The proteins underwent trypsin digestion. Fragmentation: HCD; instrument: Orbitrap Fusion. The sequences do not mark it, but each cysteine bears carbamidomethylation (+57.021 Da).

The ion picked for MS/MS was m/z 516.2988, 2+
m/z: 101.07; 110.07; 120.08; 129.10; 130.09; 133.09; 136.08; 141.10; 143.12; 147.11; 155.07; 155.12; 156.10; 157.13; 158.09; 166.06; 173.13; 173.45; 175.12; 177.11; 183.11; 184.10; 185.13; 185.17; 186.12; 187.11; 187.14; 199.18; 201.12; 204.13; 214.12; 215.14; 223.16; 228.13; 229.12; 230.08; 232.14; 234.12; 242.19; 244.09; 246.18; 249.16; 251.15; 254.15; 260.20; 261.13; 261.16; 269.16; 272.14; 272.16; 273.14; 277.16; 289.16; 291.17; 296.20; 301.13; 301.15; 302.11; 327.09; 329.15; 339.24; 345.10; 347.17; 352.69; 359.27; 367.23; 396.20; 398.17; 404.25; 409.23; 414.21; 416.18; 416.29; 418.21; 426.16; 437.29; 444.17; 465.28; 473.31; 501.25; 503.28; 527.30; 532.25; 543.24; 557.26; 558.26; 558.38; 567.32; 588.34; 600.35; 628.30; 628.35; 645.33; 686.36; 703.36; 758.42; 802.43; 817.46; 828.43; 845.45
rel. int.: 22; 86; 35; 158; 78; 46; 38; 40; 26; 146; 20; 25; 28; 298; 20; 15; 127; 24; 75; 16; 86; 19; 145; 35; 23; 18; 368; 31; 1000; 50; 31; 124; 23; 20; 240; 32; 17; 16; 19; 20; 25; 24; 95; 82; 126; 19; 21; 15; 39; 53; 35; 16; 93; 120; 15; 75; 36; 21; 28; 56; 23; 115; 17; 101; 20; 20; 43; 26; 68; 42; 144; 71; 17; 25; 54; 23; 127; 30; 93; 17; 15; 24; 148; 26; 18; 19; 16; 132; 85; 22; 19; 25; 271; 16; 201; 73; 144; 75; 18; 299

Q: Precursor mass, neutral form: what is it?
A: Using (m/z − 1.00728) × 2, the mass is 1030.583 Da.

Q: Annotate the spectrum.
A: 147.11 = y1; 204.13 = y2; 291.17 = y3; 404.25 = y4; 567.32 = y5; 352.69 = y6 2+; 817.46 = y7; 409.23 = y7 2+; 215.14 = b2; 465.28 = b4; 628.35 = b5; 129.10 = y1-H2O; 130.09 = y1-NH3; 186.12 = y2-H2O; 187.11 = y2-NH3; 686.36 = y6-H2O; 187.14 = a2; 437.29 = a4; 600.35 = a5; 414.21 = int LHY; 501.25 = int HYIS; 527.30 = int LLHY; 110.07 = Imm-H; 136.08 = Imm-Y

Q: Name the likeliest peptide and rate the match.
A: TLLHYISGK
How sure: near certain
Probable co-eluting peptide: ALSILNENR [z=2] - 175.12 = y1; 185.13 = b2; 272.16 = b3; 289.16 = y2; 418.21 = y3; 532.25 = y4; 645.33 = y5; 758.42 = y6; 845.45 = y7